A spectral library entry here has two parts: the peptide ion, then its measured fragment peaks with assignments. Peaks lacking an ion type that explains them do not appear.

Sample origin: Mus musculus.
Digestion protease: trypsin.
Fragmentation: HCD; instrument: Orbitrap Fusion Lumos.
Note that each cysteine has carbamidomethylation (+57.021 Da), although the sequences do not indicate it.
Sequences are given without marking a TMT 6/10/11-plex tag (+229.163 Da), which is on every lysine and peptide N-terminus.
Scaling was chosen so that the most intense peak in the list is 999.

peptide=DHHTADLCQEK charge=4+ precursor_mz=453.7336
906.4253 <145>(b6) 633.3768 <177>(y3) 619.3148 <183>(b3) 616.3501 <401>(y3-NH3) 591.3203 <70>(a3) 510.2602 <140>(b7²⁺) 505.3185 <574>(y2) 487.3080 <241>(y2-H2O) 482.2564 <794>(b2) 464.2456 <81>(b2-H2O)
444.7120 <865>(b6-H2O²⁺) 425.1782 <123>(int HTAD) 396.2037 <142>(b5²⁺) 387.1986 <196>(b5-H2O²⁺) 376.2759 <999>(y1) 360.6854 <353>(b4²⁺) 351.6801 <301>(b4-H2O²⁺) 345.1974 <501>(b1) 310.1614 <244>(b3²⁺) 308.1872 <56>(y3-H2O²⁺)
288.1192 <94>(int TAD) 275.1254 <59>(int HH) 230.1703 <265>(intact tag) 133.0431 <331>(Imm-C(cam))
Match probability: 0.99

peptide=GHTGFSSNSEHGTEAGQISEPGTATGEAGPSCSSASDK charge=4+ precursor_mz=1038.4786
1371.6300 <204>(b11 isotope) 1370.6285 <189>(b11) 1295.6108 <258>(y11) 1233.5692 <292>(b10) 1224.5730 <626>(y10) 1167.5522 <551>(y9) 1122.5125 <448>(b20²⁺ isotope) 1122.0156 <171>(b20²⁺) 1113.5082 <376>(b20-NH3²⁺) 1113.0084 <207>(b20-H2O²⁺)
1070.4967 <192>(y8) 1013.9725 <254>(b18²⁺) 983.4671 <305>(y7) 957.9338 <999>(b17²⁺ isotope) 957.4321 <511>(b17²⁺) 893.4069 <215>(b16²⁺) 865.3929 <284>(b15²⁺ isotope) 864.8941 <191>(b15²⁺) 829.3740 <242>(b14²⁺) 823.4357 <564>(y6)
736.4045 <595>(y5) 649.3723 <347>(y4) 584.2791 <175>(y9²⁺) 578.3350 <559>(y3) 491.3029 <170>(y2) 376.2756 <695>(y1) 256.1292 <156>(int PGT) 238.1181 <176>(int PGT-H2O) 230.1700 <227>(intact tag)
Match probability: 0.99

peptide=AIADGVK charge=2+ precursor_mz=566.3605
831.5140 <323>(y6) 756.4458 <278>(b6) 728.4509 <136>(a6) 718.4302 <440>(y5) 657.3773 <294>(b5) 647.3931 <262>(y4) 600.3561 <806>(b4) 557.3557 <39>(precursor-H2O²⁺) 532.3662 <999>(y3) 485.3288 <183>(b3)
475.3444 <68>(y2) 414.2917 <357>(b2) 386.2966 <140>(a2) 376.2760 <464>(y1) 301.2075 <580>(b1) 273.2126 <254>(a1) 230.1702 <848>(intact tag)
Match probability: 0.99

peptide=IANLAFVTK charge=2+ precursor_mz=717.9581
1092.6589 <240>(y8) 1059.6378 <68>(b8) 1021.6237 <127>(y7) 958.5917 <185>(b7) 907.5811 <92>(y6) 859.5236 <301>(b6) 831.5294 <78>(a6) 794.4969 <240>(y5) 723.4599 <259>(y4) 712.4556 <414>(b5)
709.4445 <97>(precursor-NH3²⁺) 641.4183 <283>(b4) 613.4234 <126>(a4) 576.3920 <191>(y3) 528.3344 <347>(b3) 500.3400 <49>(a3) 477.3234 <292>(y2) 414.2914 <171>(b2) 376.2757 <262>(y1) 343.2543 <349>(b1)
315.2593 <281>(a1) 299.1713 <56>(int ANL) 230.1700 <999>(intact tag)
Match probability: 0.99

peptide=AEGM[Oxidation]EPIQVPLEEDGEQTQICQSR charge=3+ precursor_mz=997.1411
1789.8003 <470>(y15) 1771.7909 <73>(y15-H2O) 1579.6635 <121>(y13) 1450.6221 <180>(y12) 1321.5797 <188>(y11) 1206.5529 <533>(y10) 1200.6135 <219>(b9) 1136.6146 <151>(b9-CH4SO) 1101.5448 <413>(b8) 1037.5464 <308>(b8-CH4SO)
1020.4891 <194>(y8) 973.4863 <287>(b7) 945.4908 <128>(a7) 909.4882 <152>(b7-CH4SO) 892.4304 <205>(y7) 796.4043 <64>(b6-CH4SO) 791.3832 <127>(y6) 763.3497 <999>(b5) 735.3549 <106>(a5) 699.3516 <355>(b5-CH4SO)
663.3248 <156>(y5) 634.3069 <202>(b4) 584.2567 <72>(int PLEED) 570.3091 <107>(b4-CH4SO) 550.2408 <247>(y4) 487.2722 <97>(b3) 469.2297 <66>(int PLEE) 430.2502 <89>(b2) 340.1870 <91>(int EPI) 339.2029 <140>(int PIQ)
262.1512 <65>(y2) 211.1442 <144>(int PI) 183.1492 <381>(int PI-CO) 175.1190 <80>(y1)
Match probability: 0.99

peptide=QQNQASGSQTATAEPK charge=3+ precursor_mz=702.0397
1259.6168 <43>(b10) 1158.5664 <78>(b9) 1030.5109 <213>(b8) 1012.5010 <60>(b8-H2O) 1002.5143 <51>(a8) 946.5436 <86>(y7) 943.4785 <185>(b7) 886.4566 <257>(b6) 845.4920 <98>(y6) 799.4250 <376>(b5)
774.4547 <179>(y5) 728.3881 <285>(b4) 700.3945 <66>(a4) 673.4068 <165>(y4) 602.3704 <153>(y3) 600.3297 <121>(b3) 584.3598 <128>(y3-H2O) 486.2868 <100>(b2) 473.3281 <999>(y2) 376.2755 <178>(y1)
358.2281 <92>(b1) 237.1677 <51>(y2²⁺) 230.1698 <115>(intact tag) 173.0918 <59>(int TA)
Match probability: 0.99